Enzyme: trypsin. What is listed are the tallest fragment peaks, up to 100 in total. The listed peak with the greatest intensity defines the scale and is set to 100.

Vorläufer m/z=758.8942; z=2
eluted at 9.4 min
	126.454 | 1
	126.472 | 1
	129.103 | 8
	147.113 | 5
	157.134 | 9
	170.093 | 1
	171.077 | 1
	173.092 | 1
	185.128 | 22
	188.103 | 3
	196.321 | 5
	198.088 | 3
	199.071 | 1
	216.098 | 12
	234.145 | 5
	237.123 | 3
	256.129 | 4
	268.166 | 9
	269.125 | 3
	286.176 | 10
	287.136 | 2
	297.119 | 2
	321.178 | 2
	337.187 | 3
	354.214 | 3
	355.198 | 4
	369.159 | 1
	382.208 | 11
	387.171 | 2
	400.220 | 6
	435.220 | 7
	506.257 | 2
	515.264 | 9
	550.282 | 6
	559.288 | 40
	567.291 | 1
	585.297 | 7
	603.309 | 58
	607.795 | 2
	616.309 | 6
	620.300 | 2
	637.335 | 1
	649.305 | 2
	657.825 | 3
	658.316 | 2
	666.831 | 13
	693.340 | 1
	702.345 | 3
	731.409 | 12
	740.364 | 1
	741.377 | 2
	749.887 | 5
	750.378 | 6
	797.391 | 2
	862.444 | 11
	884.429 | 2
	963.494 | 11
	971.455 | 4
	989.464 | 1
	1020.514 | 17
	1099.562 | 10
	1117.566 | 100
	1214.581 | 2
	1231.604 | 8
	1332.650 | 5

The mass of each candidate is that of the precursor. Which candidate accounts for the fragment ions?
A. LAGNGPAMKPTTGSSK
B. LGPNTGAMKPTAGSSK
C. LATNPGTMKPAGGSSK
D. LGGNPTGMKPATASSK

Answer C: LATNPGTMKPAGGSSK. Matched fragment ions of the b and y series: 7 for A, 7 for B, 20 for C and 4 for D.

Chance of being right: 0.99
Assigned peaks: 147.113 y1 +K, 234.145 y2 +S, 321.178 y3 +S, 435.220 y5 +GG, 506.257 y6 +A, 603.309 y7 +P, 731.409 y8 +K, 862.444 y9 +M, 963.494 y10 +T, 1020.514 y11 +G, 1117.566 y12 +P, 559.288 y12++, 1231.604 y13 +N, 616.309 y13++, 1332.650 y14 +T, 666.831 y14++, 702.345 y15++ +A, 185.128 b2 +LA, 286.176 b3 +T, 400.220 b4 +N, 129.103 y1-H2O, 585.297 y7-H2O, 1099.562 y12-H2O, 550.282 y12-H2O++, 1214.581 y13-NH3, 607.795 y13-NH3++, 657.825 y14-H2O++, 658.316 y14-NH3++, 693.340 y15-H2O++, 268.166 b3-H2O, 382.208 b4-H2O, 637.335 b7-H2O, 157.134 a2, 749.887 p-H2O++, 750.378 p-NH3++, 173.092 internal-AT, 188.103 internal-TN-CO, 198.088 internal-TN-H2O, 216.098 internal-TN, 256.129 internal-PGT, 269.125 internal-NPG, 287.136 internal-ATN, 354.214 internal-KPAG, 387.171 internal-PGTM, 515.264 internal-PGTMK